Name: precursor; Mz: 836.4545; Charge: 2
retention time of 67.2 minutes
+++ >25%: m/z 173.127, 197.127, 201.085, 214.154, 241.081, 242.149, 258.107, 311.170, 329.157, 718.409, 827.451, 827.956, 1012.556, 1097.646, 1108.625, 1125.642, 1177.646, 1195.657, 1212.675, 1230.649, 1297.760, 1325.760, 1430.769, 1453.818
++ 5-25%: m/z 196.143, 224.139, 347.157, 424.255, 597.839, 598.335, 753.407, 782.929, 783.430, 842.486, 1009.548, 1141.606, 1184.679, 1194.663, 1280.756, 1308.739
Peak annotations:
201.085 → y2-18
214.154 → a2
224.139 → b2-18
242.149 → b2
258.107 → int. QE
311.170 → b3-18
347.157 → y3
424.255 → b4-18
597.839 → b11-18(2+)
598.335 → b11-18(2+) iso1
718.409 → b13-18(2+)
782.929 → b14-18(2+)
783.430 → b14-18(2+) iso1
827.451 → parent-18(2+)
827.956 → parent-18(2+) iso1
842.486 → b7
1009.548 → b9-17
1097.646 → a10
1108.625 → b10-17
1125.642 → b10
1184.679 → a11
1194.663 → b11-18
1195.657 → b11-17
1212.675 → b11
1230.649 → y11
1297.760 → a12
1308.739 → b12-17
1325.760 → b12
1430.769 → y13
1453.818 → b13
What it could be:
1) QLSLPRFPSVSLQEA, probability 99%
Elemental formula: C75H122N20O23; Calculated mass: 1670.8992 Da; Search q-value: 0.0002; Protein: Proline-rich protein 4 (PRR4, Q16378); Position in protein: 101-115; Organism: Homo sapiens; Precursor neutral mass: 1670.894 Da; Order not shown by the fragments: Q1-L2, S3-L4, P5-F7, P8-V10, E14-A15

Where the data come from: Taxonomy: Homo sapiens. Sample details: material: tear fluid; extract: endogenous peptides (10 kDa filtrate). No protease was added before measurement. The fragmentation method was HCD, and the measurements were made on Orbitrap Eclipse.